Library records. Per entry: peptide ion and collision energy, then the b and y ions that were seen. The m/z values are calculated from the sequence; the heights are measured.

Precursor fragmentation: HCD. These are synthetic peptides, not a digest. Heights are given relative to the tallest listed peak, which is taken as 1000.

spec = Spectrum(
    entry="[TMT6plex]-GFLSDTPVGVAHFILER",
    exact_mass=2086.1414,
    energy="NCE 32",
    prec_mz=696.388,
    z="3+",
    msms=[(175.119, 150, "y1"), (287.192, 10, "b1"), (304.162, 40, "y2"), (407.732, 340, "y6^2"), (417.246, 110, "y3"), (434.260, 90, "b2"), (443.251, 200, "y7^2"), (492.785, 80, "y8^2"), (521.296, 320, "y9^2"), (530.330, 190, "y4"), (547.344, 160, "b3"), (570.830, 40, "y10^2"), (619.356, 560, "y11^2"), (634.376, 100, "b4"), (669.880, 220, "y12^2"), (677.398, 470, "y5"), (705.883, 140, "b12^2"), (749.403, 770, "b5"), (779.417, 120, "b13^2"), (814.457, 590, "y6"), (827.452, 10, "y15^2"), (835.959, 80, "b14^2"), (850.451, 1000, "b6"), (885.494, 580, "y7"), (892.501, 40, "b15^2"), (947.504, 10, "b7"), (957.022, 70, "b16^2"), (984.562, 150, "y8"), (1041.584, 700, "y9"), (1046.572, 130, "b8"), (1103.593, 290, "b9"), (1140.652, 190, "y10"), (1202.662, 100, "b10"), (1237.705, 230, "y11"), (1273.699, 150, "b11"), (1338.753, 10, "y12")]
)

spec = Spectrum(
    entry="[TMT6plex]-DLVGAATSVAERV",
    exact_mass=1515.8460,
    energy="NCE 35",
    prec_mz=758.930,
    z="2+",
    msms=[(274.187, 350, "y2"), (345.197, 1000, "b1"), (403.230, 30, "y3"), (458.281, 850, "b2"), (474.267, 70, "y4"), (557.350, 670, "b3"), (573.336, 30, "y5"), (614.371, 210, "b4"), (660.367, 70, "y6"), (685.408, 340, "b5"), (700.391, 320, "b12^2"), (756.445, 260, "b6"), (761.415, 110, "y7"), (832.452, 140, "y8"), (857.493, 120, "b7"), (903.489, 90, "y9"), (944.525, 150, "b8"), (960.511, 650, "y10"), (1043.593, 80, "b9"), (1059.579, 300, "y11"), (1114.631, 80, "b10"), (1172.663, 350, "y12"), (1243.673, 80, "b11")]
)

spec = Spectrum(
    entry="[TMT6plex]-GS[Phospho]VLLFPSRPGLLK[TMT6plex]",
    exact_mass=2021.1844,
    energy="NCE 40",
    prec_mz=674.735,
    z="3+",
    msms=[(287.192, 290, "b1"), (376.276, 750, "y1"), (378.763, 100, "y5^2"), (454.190, 110, "b2"), (489.360, 300, "y2"), (548.856, 420, "y8^2"), (602.444, 90, "y3"), (622.390, 500, "y9^2"), (633.844, 80, "b9^2"), (659.465, 150, "y4"), (666.343, 240, "b4"), (678.932, 300, "y10^2"), (735.474, 300, "y11^2"), (756.518, 1000, "y5"), (779.427, 200, "b5"), (785.008, 330, "y12^2"), (926.495, 90, "b6"), (1096.704, 140, "y8")]
)

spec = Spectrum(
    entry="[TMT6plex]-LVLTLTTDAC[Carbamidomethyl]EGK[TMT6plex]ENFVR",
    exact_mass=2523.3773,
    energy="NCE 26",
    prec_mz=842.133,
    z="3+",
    msms=[(175.119, 160, "y1"), (343.254, 240, "b1"), (442.323, 170, "b2"), (535.299, 100, "y4"), (539.814, 250, "y7^2"), (555.407, 140, "b3"), (604.335, 40, "y8^2"), (656.454, 80, "b4"), (684.351, 40, "y9^2"), (719.869, 1000, "y10^2"), (769.539, 70, "b5"), (777.383, 40, "y11^2"), (870.586, 60, "b6"), (878.430, 90, "y13^2"), (931.029, 50, "b13^2"), (934.972, 90, "y14^2"), (985.496, 200, "y15^2"), (995.550, 130, "b14^2"), (1042.038, 220, "y16^2"), (1086.661, 310, "b8"), (1091.572, 270, "y17^2"), (1126.106, 40, "b16^2"), (1175.640, 140, "b17^2"), (1446.771, 50, "b11")]
)

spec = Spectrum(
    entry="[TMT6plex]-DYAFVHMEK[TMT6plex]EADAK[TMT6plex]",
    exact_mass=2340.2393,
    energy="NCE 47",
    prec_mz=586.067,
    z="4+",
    msms=[(345.197, 410, "b1"), (376.276, 180, "y1"), (447.313, 380, "y2"), (481.750, 30, "b6^2"), (508.260, 540, "b2"), (560.342, 60, "y6^2"), (562.340, 80, "y3"), (579.298, 1000, "b3"), (624.864, 90, "y7^2"), (633.377, 80, "y4"), (690.384, 100, "y8^2"), (726.366, 610, "b4"), (758.913, 20, "y9^2"), (762.419, 60, "y5"), (790.421, 10, "b9^2"), (825.434, 190, "b5")]
)

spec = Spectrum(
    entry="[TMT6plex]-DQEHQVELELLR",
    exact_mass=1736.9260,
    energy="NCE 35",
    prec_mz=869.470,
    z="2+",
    msms=[(175.119, 1000, "y1"), (288.203, 120, "y2"), (345.197, 920, "b1"), (401.287, 410, "y3"), (473.256, 220, "b2"), (483.746, 240, "b6^2"), (530.330, 110, "y4"), (548.267, 750, "b7^2"), (602.298, 520, "b3"), (604.809, 260, "b8^2"), (643.414, 330, "y5"), (669.330, 550, "b9^2"), (725.872, 80, "b10^2"), (739.357, 360, "b4"), (772.456, 120, "y6"), (782.414, 80, "b11^2"), (867.416, 310, "b5"), (871.525, 220, "y7"), (966.484, 130, "b6"), (999.583, 180, "y8"), (1095.527, 230, "b7"), (1136.642, 340, "y9"), (1265.685, 80, "y10"), (1337.653, 140, "b9"), (1393.743, 250, "y11")]
)

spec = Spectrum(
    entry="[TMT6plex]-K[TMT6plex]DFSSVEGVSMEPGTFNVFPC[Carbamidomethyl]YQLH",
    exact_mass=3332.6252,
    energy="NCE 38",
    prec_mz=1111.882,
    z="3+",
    msms=[(156.077, 370, "y1"), (269.161, 120, "y2"), (294.218, 20, "b1^2"), (351.731, 240, "b2^2"), (397.219, 60, "y3"), (425.265, 40, "b3^2"), (468.781, 80, "b4^2"), (512.297, 380, "b5^2"), (560.283, 70, "y4"), (561.832, 180, "b6^2"), (587.428, 100, "b1"), (626.353, 550, "b7^2"), (654.864, 1000, "b8^2"), (702.455, 190, "b2"), (704.398, 360, "b9^2"), (720.313, 40, "y5"), (747.914, 390, "b10^2"), (813.434, 30, "b11^2"), (817.366, 450, "y6"), (849.523, 50, "b3"), (877.955, 170, "b12^2"), (936.555, 70, "b4"), (964.435, 110, "y7"), (1023.588, 100, "b5"), (1122.656, 70, "b6"), (1177.546, 30, "y9"), (1251.698, 120, "b7"), (1308.720, 120, "b8"), (1407.788, 70, "b9"), (1494.820, 30, "b10"), (1579.736, 40, "y13"), (1754.904, 20, "b12")]
)

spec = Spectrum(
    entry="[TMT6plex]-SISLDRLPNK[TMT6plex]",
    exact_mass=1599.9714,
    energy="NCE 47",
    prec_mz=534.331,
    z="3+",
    msms=[(294.189, 150, "y3^2"), (317.202, 890, "b1"), (376.276, 750, "y1"), (428.782, 290, "y5^2"), (451.269, 300, "b6^2"), (486.295, 10, "y6^2"), (490.319, 590, "y2"), (507.811, 20, "b7^2"), (517.318, 870, "b3"), (586.353, 70, "y8^2"), (587.371, 1000, "y3"), (630.402, 210, "b4"), (642.896, 20, "y9^2"), (700.456, 180, "y4"), (745.429, 470, "b5"), (971.584, 10, "y6")]
)

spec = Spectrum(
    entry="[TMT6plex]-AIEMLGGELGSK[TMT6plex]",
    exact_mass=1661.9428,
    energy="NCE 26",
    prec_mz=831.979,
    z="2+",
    msms=[(301.207, 350, "b1"), (376.276, 250, "y1"), (414.291, 490, "b2"), (463.308, 120, "y2"), (520.329, 430, "y3"), (543.334, 550, "b3"), (633.413, 410, "y4"), (674.374, 520, "b4"), (762.456, 90, "y5"), (787.459, 740, "b5"), (819.477, 290, "y6"), (844.480, 280, "b6"), (876.499, 1000, "y7"), (901.501, 90, "b7"), (989.583, 350, "y8"), (1030.544, 370, "b8"), (1120.623, 400, "y9"), (1143.628, 270, "b9"), (1200.650, 80, "b10"), (1249.666, 410, "y10"), (1287.682, 100, "b11"), (1362.750, 250, "y11")]
)

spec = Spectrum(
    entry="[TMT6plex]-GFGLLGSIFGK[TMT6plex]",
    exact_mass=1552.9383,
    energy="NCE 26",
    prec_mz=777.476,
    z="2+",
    msms=[(287.192, 170, "b1"), (376.276, 260, "y1"), (433.297, 480, "y2"), (434.260, 290, "b2"), (491.282, 150, "b3"), (580.366, 680, "y3"), (604.366, 640, "b4"), (693.450, 240, "y4"), (717.450, 910, "b5"), (774.471, 250, "b6"), (780.482, 280, "y5"), (837.503, 1000, "y6"), (861.503, 230, "b7"), (950.587, 630, "y7"), (974.587, 510, "b8"), (1063.671, 130, "y8"), (1120.693, 310, "y9"), (1121.656, 500, "b9"), (1178.677, 110, "b10"), (1267.761, 140, "y10")]
)

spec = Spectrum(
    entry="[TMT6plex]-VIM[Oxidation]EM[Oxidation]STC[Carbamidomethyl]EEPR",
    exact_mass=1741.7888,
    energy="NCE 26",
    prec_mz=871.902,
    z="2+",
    msms=[(175.119, 50, "y1"), (272.172, 1000, "y2"), (329.239, 380, "b1"), (401.214, 160, "y3"), (442.323, 210, "b2"), (530.257, 20, "y4"), (589.358, 70, "b3"), (690.288, 40, "y5"), (707.786, 20, "y11^2"), (718.401, 90, "b4"), (791.335, 60, "y6"), (865.436, 40, "b5"), (878.367, 70, "y7"), (952.468, 20, "b6"), (1025.403, 70, "y8"), (1053.516, 40, "b7"), (1154.445, 60, "y9"), (1213.546, 20, "b8"), (1301.481, 90, "y10"), (1342.589, 80, "b9"), (1414.565, 140, "y11"), (1471.632, 370, "b10")]
)

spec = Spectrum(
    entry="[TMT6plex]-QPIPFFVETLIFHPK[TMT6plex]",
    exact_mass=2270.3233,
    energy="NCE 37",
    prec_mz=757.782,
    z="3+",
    msms=[(120.081, 120, "imm(F)"), (237.168, 10, "y2^2"), (305.697, 60, "y3^2"), (358.229, 160, "b1"), (376.276, 110, "y1"), (379.232, 20, "y4^2"), (435.774, 10, "y5^2"), (455.282, 30, "b2"), (473.328, 1000, "y2"), (542.839, 10, "y7^2"), (568.366, 340, "b3"), (610.387, 120, "y3"), (757.456, 140, "y4"), (812.487, 220, "b5"), (852.490, 20, "y12^2"), (870.540, 70, "y5"), (959.555, 210, "b6"), (983.624, 20, "y6"), (1058.624, 60, "b7"), (1084.672, 20, "y7"), (1187.666, 30, "b8"), (1213.714, 20, "y8"), (1288.714, 30, "b9"), (1312.783, 10, "y9"), (1401.798, 20, "b10"), (1514.882, 10, "b11")]
)

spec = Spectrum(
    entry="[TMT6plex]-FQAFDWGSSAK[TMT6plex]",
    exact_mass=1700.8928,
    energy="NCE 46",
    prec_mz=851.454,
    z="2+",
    msms=[(376.276, 320, "y1"), (377.239, 1000, "b1"), (447.313, 150, "y2"), (505.297, 980, "b2"), (534.345, 120, "y3"), (576.334, 300, "b3"), (621.377, 80, "y4"), (678.398, 170, "y5"), (723.403, 90, "b4"), (838.430, 420, "b5"), (864.478, 110, "y6"), (979.505, 30, "y7"), (1024.509, 20, "b6"), (1081.530, 20, "b7")]
)

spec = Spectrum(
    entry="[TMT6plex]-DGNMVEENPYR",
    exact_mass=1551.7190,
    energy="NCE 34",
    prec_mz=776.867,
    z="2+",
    msms=[(175.119, 907, "y1"), (338.182, 41, "y2"), (345.197, 825, "b1"), (402.219, 165, "b2"), (435.235, 526, "y3"), (516.262, 443, "b3"), (549.278, 1000, "y4"), (647.302, 670, "b4"), (678.321, 629, "y5"), (746.370, 784, "b5"), (807.363, 237, "y6"), (875.413, 773, "b6"), (906.432, 196, "y7"), (1004.456, 649, "b7"), (1037.472, 144, "y8"), (1118.499, 701, "b8"), (1151.515, 72, "y9"), (1208.536, 536, "y10"), (1215.551, 41, "b9"), (1378.615, 113, "b10")]
)